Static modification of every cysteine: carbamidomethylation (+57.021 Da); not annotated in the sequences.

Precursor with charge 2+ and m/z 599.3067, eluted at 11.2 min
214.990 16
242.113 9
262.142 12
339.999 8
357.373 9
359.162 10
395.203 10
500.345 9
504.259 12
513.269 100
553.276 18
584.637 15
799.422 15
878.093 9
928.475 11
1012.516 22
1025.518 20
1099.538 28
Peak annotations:
262.142 → y(2) +DK
928.475 → y(7)
1025.518 → y(8) +P
513.269 → y(8)++
799.422 → b(7)
504.259 → y(8)-H2O++
Top candidate: ATPEK[+72.0211]SLHDK
Confidence: long shot, 35%
Not ruled out: none of these (likely, 65%)

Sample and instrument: Derived from Homo sapiens. Sample conditions: strain: HepG2; material: cells; health: hepatoblastoma; genotype: wild type; extract: lysine lactylation peptide enrichment (pan anti-Kla). The protease used was trypsin. Setup: Q Exactive HF, HCD.